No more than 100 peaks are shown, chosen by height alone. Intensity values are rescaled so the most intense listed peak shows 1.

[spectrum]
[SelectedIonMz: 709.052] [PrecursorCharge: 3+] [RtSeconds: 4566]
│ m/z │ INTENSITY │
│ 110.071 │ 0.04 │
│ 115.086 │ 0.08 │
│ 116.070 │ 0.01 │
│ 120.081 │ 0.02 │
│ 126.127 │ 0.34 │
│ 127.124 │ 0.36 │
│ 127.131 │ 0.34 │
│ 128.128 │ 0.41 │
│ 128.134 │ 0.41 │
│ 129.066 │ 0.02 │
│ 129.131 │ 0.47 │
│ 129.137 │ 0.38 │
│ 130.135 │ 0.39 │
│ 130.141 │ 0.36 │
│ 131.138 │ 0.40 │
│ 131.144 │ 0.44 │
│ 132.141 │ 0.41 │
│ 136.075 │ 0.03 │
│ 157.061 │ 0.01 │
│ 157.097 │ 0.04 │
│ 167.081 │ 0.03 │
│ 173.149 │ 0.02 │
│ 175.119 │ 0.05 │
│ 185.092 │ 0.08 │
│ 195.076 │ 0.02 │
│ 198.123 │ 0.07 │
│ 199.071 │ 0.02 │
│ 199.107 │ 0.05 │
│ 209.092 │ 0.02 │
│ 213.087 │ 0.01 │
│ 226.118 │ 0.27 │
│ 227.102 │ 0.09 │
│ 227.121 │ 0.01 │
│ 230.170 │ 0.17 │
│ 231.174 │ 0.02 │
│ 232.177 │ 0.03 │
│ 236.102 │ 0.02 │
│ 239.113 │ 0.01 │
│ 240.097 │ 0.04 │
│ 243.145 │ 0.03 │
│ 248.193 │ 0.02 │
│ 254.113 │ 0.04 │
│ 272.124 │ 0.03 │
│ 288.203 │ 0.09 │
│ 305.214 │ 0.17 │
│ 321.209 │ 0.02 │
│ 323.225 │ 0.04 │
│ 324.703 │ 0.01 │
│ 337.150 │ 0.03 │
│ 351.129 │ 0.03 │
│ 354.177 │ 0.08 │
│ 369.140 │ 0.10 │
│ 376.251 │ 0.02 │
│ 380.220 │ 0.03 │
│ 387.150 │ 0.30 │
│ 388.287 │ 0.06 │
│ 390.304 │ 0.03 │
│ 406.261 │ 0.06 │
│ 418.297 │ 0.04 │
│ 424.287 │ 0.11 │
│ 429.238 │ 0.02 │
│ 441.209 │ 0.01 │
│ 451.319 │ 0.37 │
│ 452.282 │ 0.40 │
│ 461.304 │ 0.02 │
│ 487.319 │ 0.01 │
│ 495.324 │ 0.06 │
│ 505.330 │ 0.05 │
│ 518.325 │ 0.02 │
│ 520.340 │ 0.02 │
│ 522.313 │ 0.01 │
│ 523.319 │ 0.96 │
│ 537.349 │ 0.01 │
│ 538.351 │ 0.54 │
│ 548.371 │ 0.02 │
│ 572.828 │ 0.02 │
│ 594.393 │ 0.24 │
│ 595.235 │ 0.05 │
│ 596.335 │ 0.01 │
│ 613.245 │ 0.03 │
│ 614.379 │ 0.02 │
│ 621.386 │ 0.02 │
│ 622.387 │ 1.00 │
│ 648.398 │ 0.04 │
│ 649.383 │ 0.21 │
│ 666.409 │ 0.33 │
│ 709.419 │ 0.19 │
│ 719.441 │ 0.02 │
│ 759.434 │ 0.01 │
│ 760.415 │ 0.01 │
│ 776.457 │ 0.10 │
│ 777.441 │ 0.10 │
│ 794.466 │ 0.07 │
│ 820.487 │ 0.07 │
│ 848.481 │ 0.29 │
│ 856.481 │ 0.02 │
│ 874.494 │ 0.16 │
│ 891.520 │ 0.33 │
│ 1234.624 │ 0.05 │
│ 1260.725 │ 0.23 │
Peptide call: (tmtpro)-FAVPEPSSDPQQSK(tmtpro) (confidence 0.99)
Formula: C82[13C]14H151N19[15N]4O30
Theoretical neutral mass: 2124.1348 Da
Protein match: WD repeat domain 36 (Wdr36, Q3TAQ9)
Precursor neutral mass: 2124.134 Da
Residues the ladder does not order: P6-D9
Matched peaks: 622.387 = b3, 523.319 = b2, 538.351 = y2, 129.131 = reporter ion, 131.144 = reporter ion, 128.128 = reporter ion, 132.141 = reporter ion, 128.134 = reporter ion, 131.138 = reporter ion, 452.282 = b1, 130.135 = reporter ion, 129.137 = reporter ion, 451.319 = y1, 130.141 = reporter ion, 127.124 = reporter ion, 126.127 = reporter ion, 127.131 = reporter ion, 666.409 = y3, 891.520 = y5, 387.150 = int(PSSD), 848.481 = b5, 226.118 = int(PQ), 594.393 = a3, 649.383 = y3-NH3, 305.214 = tag ion, 874.494 = y5-NH3, 424.287 = a1, 776.457 = y4-H2O, 777.441 = y4-NH3, 227.102 = int(PE), 185.092 = int(PS), 354.177 = int(PQQ), 198.123 = int(PQ-CO), 820.487 = a5, 794.466 = y4, 495.324 = a2, 199.107 = int(PE-CO), 1234.624 = b9, 648.398 = y3-H2O, 157.097 = int(PS-CO), 254.113 = int(PSS-H2O), 167.081 = int(PS-H2O), 613.245 = int(PEPSSD), 272.124 = int(PSS), 520.340 = y2-H2O, 209.092 = int(PE-H2O), 120.081 = F immonium, 719.441 = b4, 227.121 = int(PQ) 13C, 441.209 = int(PQQS), 213.087 = int(DP), 324.703 = y3-H2O++

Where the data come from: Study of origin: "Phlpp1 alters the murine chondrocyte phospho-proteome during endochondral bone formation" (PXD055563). The sample was sourced from Mus musculus. Experimental condition: material: chondrocytes; extract: total protein (unenriched); fraction: 06. Digestion was done with trypsin. Recorded on Orbitrap Fusion Lumos.